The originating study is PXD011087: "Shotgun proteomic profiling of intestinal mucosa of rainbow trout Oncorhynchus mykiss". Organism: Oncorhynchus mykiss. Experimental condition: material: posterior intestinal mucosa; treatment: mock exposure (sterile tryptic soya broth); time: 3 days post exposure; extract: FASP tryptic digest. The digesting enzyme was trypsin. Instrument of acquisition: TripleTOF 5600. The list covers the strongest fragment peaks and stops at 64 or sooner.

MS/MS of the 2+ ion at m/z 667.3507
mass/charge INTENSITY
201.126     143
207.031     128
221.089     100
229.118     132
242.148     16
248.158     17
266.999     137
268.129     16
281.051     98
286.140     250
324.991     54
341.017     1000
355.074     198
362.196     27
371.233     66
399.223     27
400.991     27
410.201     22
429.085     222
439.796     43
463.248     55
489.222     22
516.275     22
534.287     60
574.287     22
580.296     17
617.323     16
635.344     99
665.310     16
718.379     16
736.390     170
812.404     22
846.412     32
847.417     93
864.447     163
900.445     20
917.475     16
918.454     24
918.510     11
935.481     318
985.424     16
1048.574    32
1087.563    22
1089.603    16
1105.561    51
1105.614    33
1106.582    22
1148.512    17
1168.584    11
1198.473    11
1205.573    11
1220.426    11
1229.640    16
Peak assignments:
- y2 +TK, 248.158
- y3 +N, 362.196
- y4 +T, 463.248
- y5 +A, 534.287
- y6 +T, 635.344
- y7 +T, 736.390
- y8 +Q, 864.447
- y9 +A, 935.481
- y10 +L, 1048.574
- b2 +DL, 229.118
- b3 +G, 286.140
- b4 +L, 399.223
- y5-H2O, 516.275
- y6-H2O, 617.323
- y7-H2O, 718.379
- y8-NH3, 847.417
- y9-H2O, 917.475
- y9-NH3, 918.454
- y11-H2O, 1087.563
- b3-H2O, 268.129
- a2, 201.126
- internal GLA, 242.148
Possible peptides:
* DLGLAQTTATNTK (confidence 99%)
Modified residues: none
Calculated monoisotopic mass: 1332.6885 Da
Backbone bonds with an ion: 10 of 12
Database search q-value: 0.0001
Precursor neutral mass: 1332.687 Da
Order not shown by the fragments: D1-L2, T12-K13